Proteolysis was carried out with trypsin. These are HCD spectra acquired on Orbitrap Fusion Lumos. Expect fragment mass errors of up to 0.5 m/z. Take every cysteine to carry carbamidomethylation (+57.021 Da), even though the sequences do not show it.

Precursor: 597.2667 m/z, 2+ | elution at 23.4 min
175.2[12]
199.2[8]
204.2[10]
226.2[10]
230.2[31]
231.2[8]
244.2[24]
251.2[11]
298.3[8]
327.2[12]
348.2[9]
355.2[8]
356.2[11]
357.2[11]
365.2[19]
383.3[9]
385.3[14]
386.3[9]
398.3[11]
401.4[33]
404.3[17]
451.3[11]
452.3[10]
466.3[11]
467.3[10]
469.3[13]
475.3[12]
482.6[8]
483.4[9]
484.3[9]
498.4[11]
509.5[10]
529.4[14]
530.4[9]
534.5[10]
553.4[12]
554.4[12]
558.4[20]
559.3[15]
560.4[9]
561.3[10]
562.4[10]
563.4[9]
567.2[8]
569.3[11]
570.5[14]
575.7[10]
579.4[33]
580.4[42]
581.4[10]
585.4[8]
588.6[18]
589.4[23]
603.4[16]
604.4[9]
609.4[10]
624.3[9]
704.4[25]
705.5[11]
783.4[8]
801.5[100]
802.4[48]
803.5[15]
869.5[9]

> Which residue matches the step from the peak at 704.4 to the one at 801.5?
A difference of 97.1 is observed; it matches proline (P), residue mass 97.1.

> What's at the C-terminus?
Lysine, K.

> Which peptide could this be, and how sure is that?
GGDYPTQACPK
Confidence: secure
Runners-up: none

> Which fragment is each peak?
y2: 244.2
y3: 404.3
y4: 475.3
y5: 603.4
y6: 704.4
y7: 801.5
y7²⁺: 401.4
b3: 230.2
y2-H2O: 226.2
y7-H2O: 783.4
a4: 365.2
parent-H2O²⁺: 588.6
y6 iso1: 705.5
y7 iso1: 802.4

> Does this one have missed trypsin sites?
Zero.

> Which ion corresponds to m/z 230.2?
You are looking at b3 at m/z 230.2, which corresponds to the first 3 residues (GGD), charge 1+.